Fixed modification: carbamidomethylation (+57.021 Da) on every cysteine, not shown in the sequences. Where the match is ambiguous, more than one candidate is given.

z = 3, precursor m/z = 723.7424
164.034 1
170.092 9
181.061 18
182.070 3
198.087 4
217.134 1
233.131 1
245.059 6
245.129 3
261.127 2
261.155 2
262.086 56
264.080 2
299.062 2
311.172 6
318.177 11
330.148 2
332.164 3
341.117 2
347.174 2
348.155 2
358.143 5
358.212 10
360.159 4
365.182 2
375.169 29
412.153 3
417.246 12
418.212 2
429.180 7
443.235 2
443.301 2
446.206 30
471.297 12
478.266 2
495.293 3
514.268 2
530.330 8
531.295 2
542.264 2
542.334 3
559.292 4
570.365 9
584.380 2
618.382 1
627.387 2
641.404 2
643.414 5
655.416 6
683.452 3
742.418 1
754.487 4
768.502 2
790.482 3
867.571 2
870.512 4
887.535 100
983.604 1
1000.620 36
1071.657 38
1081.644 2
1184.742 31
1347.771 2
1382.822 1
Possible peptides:
1. DTVVAKPGDVISQQLASLLSK (prob. 0.60)
2. something else (prob. 0.40)
Measured neutral mass: 2168.205 Da
Annotated peaks: 618.382 (y6)

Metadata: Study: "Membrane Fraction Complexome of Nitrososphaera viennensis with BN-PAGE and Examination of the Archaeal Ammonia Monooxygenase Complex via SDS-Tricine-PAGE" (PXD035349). The sample is from Nitrososphaera viennensis EN76. Recorded for this sample: strain: EN76; material: membrane fraction; medium: freshwater medium with ammonium chloride and pyruvate; setting: continuous bioreactor culture; extract: n-dodecyl-beta-D-maltoside solubilised membrane proteins, gel bands. Enzyme used for proteolysis: trypsin. These spectra were measured on Q Exactive HF. Processing: isotope clusters collapsed and converted to charge 1; other peaks left as measured.